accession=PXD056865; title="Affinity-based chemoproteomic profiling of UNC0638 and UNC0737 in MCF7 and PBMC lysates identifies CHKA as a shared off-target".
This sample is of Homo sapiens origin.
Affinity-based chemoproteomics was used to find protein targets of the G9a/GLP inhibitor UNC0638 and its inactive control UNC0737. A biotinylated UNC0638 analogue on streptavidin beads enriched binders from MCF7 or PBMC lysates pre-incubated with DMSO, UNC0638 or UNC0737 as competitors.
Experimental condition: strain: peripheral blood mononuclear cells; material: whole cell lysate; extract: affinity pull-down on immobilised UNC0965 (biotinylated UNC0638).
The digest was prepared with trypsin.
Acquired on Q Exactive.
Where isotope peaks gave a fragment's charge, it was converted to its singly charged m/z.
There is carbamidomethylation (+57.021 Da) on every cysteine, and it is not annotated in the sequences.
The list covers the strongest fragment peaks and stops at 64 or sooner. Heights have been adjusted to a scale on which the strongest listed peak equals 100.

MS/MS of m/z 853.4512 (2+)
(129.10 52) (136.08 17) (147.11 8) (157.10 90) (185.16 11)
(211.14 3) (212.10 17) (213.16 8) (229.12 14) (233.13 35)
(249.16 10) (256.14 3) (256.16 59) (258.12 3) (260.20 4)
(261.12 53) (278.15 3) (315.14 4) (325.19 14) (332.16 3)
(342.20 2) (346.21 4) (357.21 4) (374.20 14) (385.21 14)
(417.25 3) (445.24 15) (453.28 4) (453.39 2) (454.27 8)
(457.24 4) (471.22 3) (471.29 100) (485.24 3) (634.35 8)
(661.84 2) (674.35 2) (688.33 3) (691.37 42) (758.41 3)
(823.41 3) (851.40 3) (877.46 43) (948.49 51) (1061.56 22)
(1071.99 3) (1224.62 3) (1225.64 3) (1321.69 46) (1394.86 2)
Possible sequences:
* [Carbamyl]-IVEPYIAWGYPNLK, probability 90%
Modified residues: carbamylation on the N-terminus | Chemical formula: C83H120N18O21 | Theoretical neutral mass: 1704.8875 Da | Intensity explained: 90% | Backbone bonds with an ion: 12 of 13 | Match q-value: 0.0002 | Protein match: Large ribosomal subunit protein uL30 (RPL7, P18124) | Species: Homo sapiens | Order not shown by the fragments: P11-N12
Peak identities:
* 129.10 = a1
* 136.08 = imm. Y
* 147.11 = y1
* 157.10 = b1
* 212.10 = int(PN)
* 229.12 = int(VE)
* 233.13 = int(PY-28)
* 256.16 = b2
* 258.12 = int(AW)
* 260.20 = y2
* 261.12 = int(PY)
* 315.14 = int(AWG)
* 325.19 = int(PNL)
* 357.21 = a3
* 374.20 = int(PYI)
* 385.21 = b3
* 445.24 = int(PYIA)
* 453.28 = y4-18
* 454.27 = y4-17
* 471.29 = y4
* 634.35 = y5
* 674.35 = y6-17
* 691.37 = y6
* 758.41 = b6
* 877.46 = y7
* 948.49 = y8
* 1061.56 = y9
* 1224.62 = y10
* 1321.69 = y11